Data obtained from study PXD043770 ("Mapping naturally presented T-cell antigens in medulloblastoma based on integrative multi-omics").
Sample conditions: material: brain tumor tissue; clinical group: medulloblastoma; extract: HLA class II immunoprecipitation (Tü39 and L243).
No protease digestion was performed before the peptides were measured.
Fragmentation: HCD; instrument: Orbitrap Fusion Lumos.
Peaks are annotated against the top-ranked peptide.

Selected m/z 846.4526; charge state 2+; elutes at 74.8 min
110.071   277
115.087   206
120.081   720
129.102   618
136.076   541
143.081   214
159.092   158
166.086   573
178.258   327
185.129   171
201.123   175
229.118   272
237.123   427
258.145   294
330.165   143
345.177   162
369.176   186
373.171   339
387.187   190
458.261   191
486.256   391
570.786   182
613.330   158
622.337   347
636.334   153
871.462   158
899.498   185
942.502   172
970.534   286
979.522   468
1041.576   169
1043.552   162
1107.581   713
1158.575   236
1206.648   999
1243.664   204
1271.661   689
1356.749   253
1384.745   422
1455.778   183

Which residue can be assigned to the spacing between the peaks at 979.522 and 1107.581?
The distance between the peaks is 128.059, which fits the residue mass of glutamine (Q), 128.059.

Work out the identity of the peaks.
115.09 -> AA-CO internal, 120.08 -> F immonium, 143.08 -> AA internal, 166.09 -> y1+, 185.13 -> IA internal, 201.12 -> a2+, 229.12 -> b2+, 237.12 -> y2+, 258.15 -> TGV internal, 330.17 -> b3+, 369.18 -> b4-H2O+, 373.17 -> DTGV internal, 387.19 -> b4+, 458.26 -> a5+, 486.26 -> b5+, 570.79 -> b11-H2O++, 636.33 -> b12++, 979.52 -> y9+, 1107.58 -> y10+, 1158.58 -> b11+, 1206.65 -> y11+, 1243.66 -> a12+, 1271.66 -> b12+, 1356.75 -> a13+, 1384.75 -> b13+, 1455.78 -> b14+

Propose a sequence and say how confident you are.
LDTGVVQSDRSLIAAF
Probability: 0.99

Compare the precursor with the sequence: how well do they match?
The m/z calculates to 846.4518, so the error is +1.0 ppm.

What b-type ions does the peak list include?
b2, b3, b4, b5, b11, b12, b13 and b14.

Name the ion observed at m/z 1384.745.
m/z 1384.745 is assigned as b13+, that is, the first 13 residues (LDTGVVQSDRSLI), charge 1+.

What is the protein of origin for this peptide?
Multiple epidermal growth factor-like domains protein 8 (MEGF8, Q7Z7M0), residues 1351 to 1366.